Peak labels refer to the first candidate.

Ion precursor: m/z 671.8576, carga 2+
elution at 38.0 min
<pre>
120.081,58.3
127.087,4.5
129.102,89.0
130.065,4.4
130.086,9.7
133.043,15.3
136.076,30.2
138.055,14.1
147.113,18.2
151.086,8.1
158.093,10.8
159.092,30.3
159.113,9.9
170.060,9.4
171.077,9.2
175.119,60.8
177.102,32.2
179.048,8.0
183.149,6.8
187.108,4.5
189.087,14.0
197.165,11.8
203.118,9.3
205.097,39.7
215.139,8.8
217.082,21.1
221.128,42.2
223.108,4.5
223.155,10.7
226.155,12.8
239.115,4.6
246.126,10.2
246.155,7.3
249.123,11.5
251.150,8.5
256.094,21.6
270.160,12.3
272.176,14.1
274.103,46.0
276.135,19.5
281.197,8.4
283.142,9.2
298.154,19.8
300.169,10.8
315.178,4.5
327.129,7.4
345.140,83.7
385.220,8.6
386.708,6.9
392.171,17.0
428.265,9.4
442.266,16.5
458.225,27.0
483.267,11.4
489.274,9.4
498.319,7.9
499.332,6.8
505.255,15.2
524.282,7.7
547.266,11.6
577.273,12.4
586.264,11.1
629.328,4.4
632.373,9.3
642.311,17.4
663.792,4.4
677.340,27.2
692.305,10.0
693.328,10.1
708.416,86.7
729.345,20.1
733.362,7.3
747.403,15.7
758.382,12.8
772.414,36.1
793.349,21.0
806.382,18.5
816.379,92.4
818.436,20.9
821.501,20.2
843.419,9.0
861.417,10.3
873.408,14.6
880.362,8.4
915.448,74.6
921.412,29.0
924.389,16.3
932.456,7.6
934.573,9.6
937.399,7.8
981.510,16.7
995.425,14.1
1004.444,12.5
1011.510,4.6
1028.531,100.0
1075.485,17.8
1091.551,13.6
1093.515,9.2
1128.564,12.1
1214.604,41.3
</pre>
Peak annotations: 175.119 = y1, 392.171 = y3, 505.255 = y4, 642.311 = y5, 729.345 = y6, 816.379 = y7, 915.448 = y8, 458.225 = y8++, 1028.531 = y9, 1214.604 = y10, 315.178 = b2, 428.265 = b3, 158.093 = y1-NH3, 1011.510 = y9-NH3, 298.154 = b2-NH3, 133.043 = imm(C(cam)), 159.092 = imm(W)
Best candidate: KWLVSSHLGC[+57.0215]R
Probability correct: 0.99
Share of listed intensity explained: 29%; Bonds covered: 9 of 10; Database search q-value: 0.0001; Protein: Mucin-2 (Fcgbpl1, E9PVG8); Order taken from the database: G9-C10
Probably mixed in: GFAM[+15.9949]DEGMSQVR [z=2] - 205.097 = b2, 276.135 = b3, 489.274 = y4, 677.340 = y6, 806.382 = y7, 921.412 = y8

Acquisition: The specimen is from Mus musculus. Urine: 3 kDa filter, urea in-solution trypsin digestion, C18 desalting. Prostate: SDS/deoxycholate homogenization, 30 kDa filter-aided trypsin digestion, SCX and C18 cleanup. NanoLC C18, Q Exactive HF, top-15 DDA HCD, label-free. Recorded for this sample: material: prostate; treatment: untreated; time: 8 weeks. Cleaved with trypsin. These are HCD spectra.